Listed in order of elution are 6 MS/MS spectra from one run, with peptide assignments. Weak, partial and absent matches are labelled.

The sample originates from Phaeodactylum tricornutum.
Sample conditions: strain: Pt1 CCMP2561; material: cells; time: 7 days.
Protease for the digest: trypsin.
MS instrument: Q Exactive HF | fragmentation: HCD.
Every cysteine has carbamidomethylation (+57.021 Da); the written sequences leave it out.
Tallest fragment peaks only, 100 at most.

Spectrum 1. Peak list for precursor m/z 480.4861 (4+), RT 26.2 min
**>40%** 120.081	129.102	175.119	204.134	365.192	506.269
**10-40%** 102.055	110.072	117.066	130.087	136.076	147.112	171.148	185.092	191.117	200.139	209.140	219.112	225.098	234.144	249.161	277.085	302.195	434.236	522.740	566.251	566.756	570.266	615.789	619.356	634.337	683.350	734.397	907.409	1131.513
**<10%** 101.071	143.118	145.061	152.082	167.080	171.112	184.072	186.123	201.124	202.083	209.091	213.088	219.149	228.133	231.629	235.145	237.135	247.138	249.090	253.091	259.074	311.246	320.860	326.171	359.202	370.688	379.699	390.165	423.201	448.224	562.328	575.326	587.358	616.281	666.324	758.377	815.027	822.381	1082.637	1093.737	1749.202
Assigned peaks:
175.119	y1
434.236	y4
562.328	y5
907.409	y8
522.740	y9²⁺
1131.513	y10
566.251	y10²⁺
615.789	y11²⁺
145.061	b2
202.083	b3
822.381	b17²⁺
359.202	y3-H2O
184.072	b3-H2O
117.066	a2
110.072	immonium H
120.081	immonium F
Interpretation: GSGAFAVVVSHDDDKGTTR
Reliability: secure, 99%

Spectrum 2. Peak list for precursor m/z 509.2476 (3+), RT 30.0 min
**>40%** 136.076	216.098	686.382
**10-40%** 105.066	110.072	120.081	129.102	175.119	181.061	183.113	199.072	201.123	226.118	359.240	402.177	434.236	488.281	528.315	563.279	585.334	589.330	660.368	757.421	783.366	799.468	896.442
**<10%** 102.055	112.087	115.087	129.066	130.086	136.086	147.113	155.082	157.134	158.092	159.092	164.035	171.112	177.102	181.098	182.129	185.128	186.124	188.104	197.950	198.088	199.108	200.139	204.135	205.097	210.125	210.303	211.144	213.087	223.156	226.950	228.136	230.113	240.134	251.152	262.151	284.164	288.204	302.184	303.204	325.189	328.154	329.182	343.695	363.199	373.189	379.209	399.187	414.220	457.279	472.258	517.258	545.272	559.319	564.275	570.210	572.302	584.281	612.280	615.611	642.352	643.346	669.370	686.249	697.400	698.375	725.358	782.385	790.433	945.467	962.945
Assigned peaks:
175.119	y1
262.151	y2
363.199	y3
434.236	y4
563.279	y5
783.366	y7
896.442	y8
517.258	y9²⁺
158.092	y1-NH3
545.272	y5-H2O
612.280	b5-H2O
725.358	b6-H2O
782.385	b7-H2O
102.055	a1
201.123	a2
402.177	internal TYH
110.072	immonium H
112.087	immonium R-NH3
136.076	immonium Y
Interpretation: EVTYHLGYEATSR
Reliability: secure, 99%
Probably mixed in: SQLPTEALR (2+), giving b2 216.098, y2 288.204, b3 329.182, y3 359.240, y4 488.281, y5 589.330, y6 686.382, y7 799.468

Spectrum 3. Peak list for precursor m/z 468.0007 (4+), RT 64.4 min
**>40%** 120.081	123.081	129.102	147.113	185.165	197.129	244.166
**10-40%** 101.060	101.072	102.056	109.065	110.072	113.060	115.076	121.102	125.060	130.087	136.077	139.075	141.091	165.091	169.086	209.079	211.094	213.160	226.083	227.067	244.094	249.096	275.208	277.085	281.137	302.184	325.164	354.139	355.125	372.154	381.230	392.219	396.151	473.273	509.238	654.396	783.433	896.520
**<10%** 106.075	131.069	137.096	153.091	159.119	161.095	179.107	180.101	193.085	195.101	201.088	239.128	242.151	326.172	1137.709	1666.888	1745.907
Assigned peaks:
147.113	y1
275.208	y2
654.396	y5
783.433	y6
392.219	y6²⁺
896.520	y7
213.160	b2
129.102	y1-H2O
130.087	y1-NH3
185.165	a2
372.154	internal QDQ
396.151	internal EEH
509.238	internal LEEH
101.072	immonium Q
102.056	immonium E
110.072	immonium H
Interpretation: VIQDQIM(+15.99)ELEEHIKK
Reliability: probable, 90%

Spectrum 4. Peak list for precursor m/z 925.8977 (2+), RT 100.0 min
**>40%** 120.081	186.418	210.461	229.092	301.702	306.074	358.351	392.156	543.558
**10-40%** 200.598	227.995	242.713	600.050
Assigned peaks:
229.092	b2
392.156	b3
120.081	immonium F
Interpretation: NNYLDFGWDTFSEDK
Reliability: uncertain, 60%
Also possible: anything else (uncertain, 40%)

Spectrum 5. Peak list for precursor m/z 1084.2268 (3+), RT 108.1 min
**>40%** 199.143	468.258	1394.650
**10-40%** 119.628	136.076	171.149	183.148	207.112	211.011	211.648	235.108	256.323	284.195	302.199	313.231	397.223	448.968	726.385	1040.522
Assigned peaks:
726.385	y6
1040.522	y9
1394.650	y12
199.143	b2
171.149	a2
207.112	internal AY-CO
235.108	internal AY
284.195	internal VIA
397.223	internal PIW
468.258	internal PIWA
136.076	immonium Y
Interpretation: VVIAYEPIWAIGTGLTATPEQAQDTHEAIR
Reliability: uncertain, 60%
Also possible: anything else (uncertain, 40%)

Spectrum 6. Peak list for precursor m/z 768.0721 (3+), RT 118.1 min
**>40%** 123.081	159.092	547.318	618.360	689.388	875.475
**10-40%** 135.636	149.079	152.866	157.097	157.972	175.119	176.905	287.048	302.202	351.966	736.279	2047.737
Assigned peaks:
175.119	y1
547.318	y5
618.360	y6
689.388	y7
875.475	y8
157.097	b2
159.092	immonium W
Interpretation: GVASITSQGDAVEVLWAASTAIR
Reliability: probable, 90%